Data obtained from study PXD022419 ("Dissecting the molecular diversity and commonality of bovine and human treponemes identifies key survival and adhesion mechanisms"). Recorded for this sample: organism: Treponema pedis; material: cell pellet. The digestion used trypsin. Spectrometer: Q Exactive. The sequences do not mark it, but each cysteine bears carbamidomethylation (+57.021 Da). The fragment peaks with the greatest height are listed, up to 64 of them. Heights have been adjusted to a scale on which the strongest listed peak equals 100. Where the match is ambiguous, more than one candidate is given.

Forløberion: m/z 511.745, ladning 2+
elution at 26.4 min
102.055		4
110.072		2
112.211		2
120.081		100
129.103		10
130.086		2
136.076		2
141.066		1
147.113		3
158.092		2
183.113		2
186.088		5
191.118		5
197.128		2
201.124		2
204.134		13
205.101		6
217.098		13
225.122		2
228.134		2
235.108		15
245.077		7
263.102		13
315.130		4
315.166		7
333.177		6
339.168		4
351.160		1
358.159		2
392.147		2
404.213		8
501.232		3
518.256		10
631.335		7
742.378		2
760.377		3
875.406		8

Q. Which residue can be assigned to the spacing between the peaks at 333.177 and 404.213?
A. The gap is 71.036, which matches alanine (A), residue mass 71.037.

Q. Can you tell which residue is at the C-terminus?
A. It is lysine (K).

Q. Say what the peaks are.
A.
imm. F: 120.081
a2+: 235.108
y2+: 204.134
b2+: 263.102
y1-H2O+: 129.103
y5+: 518.256
y4+: 404.213
y8+: 875.406
int(DE): 245.077
y3-H2O+: 315.166
y6+: 631.335
y3+: 333.177
int(NA): 186.088
int(NAE): 315.130
imm. E: 102.055
y1+: 147.113
y5-NH3+: 501.232
y7+: 760.377
b3+: 392.147
int(NA-CO): 158.092
y7-H2O+: 742.378
int(IN): 228.134
y1-NH3+: 130.086
int(DEI): 358.159

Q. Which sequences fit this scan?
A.
* FDEINAEGK	confident, 99%

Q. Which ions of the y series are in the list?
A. y1, y2, y3, y4, y5, y6, y7 and y8.